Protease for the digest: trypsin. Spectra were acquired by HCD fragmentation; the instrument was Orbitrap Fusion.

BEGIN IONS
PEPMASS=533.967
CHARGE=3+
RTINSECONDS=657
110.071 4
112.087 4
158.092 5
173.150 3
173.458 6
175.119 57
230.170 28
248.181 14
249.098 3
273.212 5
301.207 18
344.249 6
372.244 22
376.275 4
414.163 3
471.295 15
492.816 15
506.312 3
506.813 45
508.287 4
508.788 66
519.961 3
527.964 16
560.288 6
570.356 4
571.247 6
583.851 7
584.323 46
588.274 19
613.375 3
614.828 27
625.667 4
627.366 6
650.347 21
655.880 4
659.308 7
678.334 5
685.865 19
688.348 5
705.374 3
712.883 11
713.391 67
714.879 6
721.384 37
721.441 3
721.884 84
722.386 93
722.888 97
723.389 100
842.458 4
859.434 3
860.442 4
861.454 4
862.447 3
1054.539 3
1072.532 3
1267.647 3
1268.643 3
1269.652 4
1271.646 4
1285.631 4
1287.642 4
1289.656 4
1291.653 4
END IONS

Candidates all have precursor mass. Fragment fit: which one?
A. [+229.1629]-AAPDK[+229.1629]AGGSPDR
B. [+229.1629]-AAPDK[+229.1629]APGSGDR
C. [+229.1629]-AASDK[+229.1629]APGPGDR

B, peptide [+229.1629]-AAPDK[+229.1629]APGSGDR. b and y ions that find a matching peak: 13 for A, 15 for B and 8 for C.

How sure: secure, 99%
Fragment annotation: b11²⁺ = 713.391, y8²⁺ = 508.788, y1 = 175.119, b4 = 584.323, b6²⁺ = 506.813, tag ion = 230.170, y10²⁺ = 614.828, b2 = 372.244, y11²⁺ = 650.347, y6 = 588.274, b1 = 301.207, precursor-H2O³⁺ = 527.964, b5²⁺ = 471.295, b8²⁺ = 583.851, y7 = 659.308, b9²⁺ = 627.366, a2 = 344.249, y6-NH3 = 571.247, a1 = 273.212, y1-NH3 = 158.092, b10²⁺ = 655.880, imm(R-NH3) = 112.087, internal PGSGD = 414.163